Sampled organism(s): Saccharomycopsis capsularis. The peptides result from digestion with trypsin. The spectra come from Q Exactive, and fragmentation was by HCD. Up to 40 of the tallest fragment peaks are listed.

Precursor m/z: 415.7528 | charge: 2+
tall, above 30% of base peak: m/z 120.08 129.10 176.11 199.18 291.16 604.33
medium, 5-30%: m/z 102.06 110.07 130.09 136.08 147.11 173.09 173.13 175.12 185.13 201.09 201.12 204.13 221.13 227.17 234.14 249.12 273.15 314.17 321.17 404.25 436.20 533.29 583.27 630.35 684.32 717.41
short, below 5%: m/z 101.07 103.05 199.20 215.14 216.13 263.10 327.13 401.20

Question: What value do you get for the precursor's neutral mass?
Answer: 829.491 Da, the result of (m/z minus 1.00728) times 2.

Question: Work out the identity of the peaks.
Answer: 199.18 (a2), 604.33 (y6), 291.16 (y3), 129.10 (y1-H2O), 204.13 (y2), 404.25 (y4), 173.13 (int IS-CO), 147.11 (y1), 201.09 (int AE), 227.17 (b2), 130.09 (y1-NH3), 314.17 (int IAE), 717.41 (y7), 201.12 (int IS), 102.06 (Imm-E), 173.09 (int AE-CO), 533.29 (y5), 273.15 (y3-H2O), 185.13 (int IA), 401.20 (int AEIS)

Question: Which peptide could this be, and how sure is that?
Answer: LIAEISGK (prob. 0.99)

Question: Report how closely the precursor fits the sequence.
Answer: The error is +0.2 ppm, given a calculated m/z of 415.7527.

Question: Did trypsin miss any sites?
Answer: Zero.

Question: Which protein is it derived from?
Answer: Ribosomal protein P2A (DASC09_031280, A0AAV5QNR6, Saccharomycopsis crataegensis), residues 42 to 49.

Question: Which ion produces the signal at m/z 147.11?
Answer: Ion y1 is the peak at m/z 147.11: the last residue (K), charge 1+.